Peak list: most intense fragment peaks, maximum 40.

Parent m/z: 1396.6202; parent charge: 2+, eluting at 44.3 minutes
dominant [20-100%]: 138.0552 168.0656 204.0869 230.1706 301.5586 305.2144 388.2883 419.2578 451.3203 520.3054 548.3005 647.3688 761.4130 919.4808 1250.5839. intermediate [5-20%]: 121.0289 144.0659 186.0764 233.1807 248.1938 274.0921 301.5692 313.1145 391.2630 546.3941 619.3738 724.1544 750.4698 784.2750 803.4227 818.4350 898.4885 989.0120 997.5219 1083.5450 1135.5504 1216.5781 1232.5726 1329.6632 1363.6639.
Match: (tmtpro)-NEVNGTSEDIK(tmtpro)S(ph)EGDTQS(ph)N
How sure: leaning
Other possibilities: (tmtpro)-NEVNGTSEDIK(tmtpro)S(ph)EGDT(ph)QSN - doubtful
The doubt is over which residue is modified.
Protein: Luc7-like protein 3 (Luc7l3, Q5SUF2)
Species: Mus musculus
Measured neutral mass: 2791.226 Da
Ions assigned (first sequence):
419.2578	b1 +(tmtpro)-N
548.3005	b2 +E
647.3688	b3 +V
761.4130	b4 +N
818.4350	b5 +G
919.4808	b6 +T
1135.5504	b8 +SE
1250.5839	b9 +D
1363.6639	b10 +I
898.4885	b11++ +K(tmtpro)
1232.5726	b9-H2O
997.5219	b13-H3PO4++
1083.5450	b15-H3PO4++
391.2630	a1
520.3054	a2
619.3738	a3
546.3941	int. IK(tmtpro)
305.2144	intact tag

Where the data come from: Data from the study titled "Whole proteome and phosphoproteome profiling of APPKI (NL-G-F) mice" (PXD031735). The sample was sourced from Mus musculus. The sample: material: brain. Peptides were generated by digestion with trypsin. The instrument was Q Exactive HF, and the fragmentation method was HCD.